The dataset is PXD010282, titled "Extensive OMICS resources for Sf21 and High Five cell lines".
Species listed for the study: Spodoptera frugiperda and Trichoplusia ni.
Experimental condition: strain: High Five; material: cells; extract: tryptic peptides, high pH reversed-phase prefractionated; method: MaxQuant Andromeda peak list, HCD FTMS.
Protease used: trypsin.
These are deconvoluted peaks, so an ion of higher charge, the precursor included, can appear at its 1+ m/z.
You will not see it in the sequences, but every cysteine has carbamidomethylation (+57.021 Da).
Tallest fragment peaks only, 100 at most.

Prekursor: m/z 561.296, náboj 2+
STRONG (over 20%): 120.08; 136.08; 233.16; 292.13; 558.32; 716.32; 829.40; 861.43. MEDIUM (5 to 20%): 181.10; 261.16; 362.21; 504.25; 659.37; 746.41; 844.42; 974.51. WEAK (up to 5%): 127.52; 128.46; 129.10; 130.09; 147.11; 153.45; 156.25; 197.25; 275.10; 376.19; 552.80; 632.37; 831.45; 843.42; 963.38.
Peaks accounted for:
- 147.11: y1 +K
- 362.21: y3 +NT
- 558.32: y5 +PV
- 659.37: y6 +T
- 746.41: y7 +S
- 861.43: y8 +D
- 974.51: y9 +L
- 261.16: b2 +FL
- 376.19: b3 +D
- 129.10: y1-H2O
- 130.09: y1-NH3
- 843.42: y8-H2O
- 233.16: a2
- 120.08: imm. F
Best match: FLDSTPVNTK, near certain, 99%
Chemical formula: C50H80N12O17; Share of listed intensity explained: 66%; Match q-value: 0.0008; From protein: Zinc metalloproteinase YIL108W isoform X1 (LOC113504649, A0A7E5WQ44); Position in protein: 281-290; Species: Trichoplusia ni; Residues the ladder does not order: P6-V7, N8-T9